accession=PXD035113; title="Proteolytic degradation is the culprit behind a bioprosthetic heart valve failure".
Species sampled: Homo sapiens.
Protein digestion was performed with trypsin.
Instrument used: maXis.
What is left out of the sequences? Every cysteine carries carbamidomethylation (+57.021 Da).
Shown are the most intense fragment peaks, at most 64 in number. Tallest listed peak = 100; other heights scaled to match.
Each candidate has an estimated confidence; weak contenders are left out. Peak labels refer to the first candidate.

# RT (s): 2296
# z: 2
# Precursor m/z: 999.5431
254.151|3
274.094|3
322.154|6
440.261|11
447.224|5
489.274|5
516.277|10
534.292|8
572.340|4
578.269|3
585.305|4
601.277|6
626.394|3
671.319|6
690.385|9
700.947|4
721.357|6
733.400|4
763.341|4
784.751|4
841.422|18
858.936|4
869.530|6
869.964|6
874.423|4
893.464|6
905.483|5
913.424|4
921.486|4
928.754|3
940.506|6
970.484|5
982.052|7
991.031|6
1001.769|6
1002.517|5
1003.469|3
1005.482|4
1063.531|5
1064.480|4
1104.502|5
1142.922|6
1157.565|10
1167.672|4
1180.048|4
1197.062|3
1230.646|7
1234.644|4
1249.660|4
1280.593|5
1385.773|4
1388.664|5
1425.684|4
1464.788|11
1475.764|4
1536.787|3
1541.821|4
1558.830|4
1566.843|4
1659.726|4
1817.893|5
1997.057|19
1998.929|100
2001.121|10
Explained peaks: 440.261 y4; 516.277 b5-H2O; 534.292 b5; 841.422 y7; 940.506 y8; 991.031 parent-NH3²⁺; 1464.788 y13; 1541.821 b14-NH3; 1558.830 b14
Plausible peptides:
1. FLATTPNSLLVSWQPPRA 60%
Observed mass: 1997.072 Da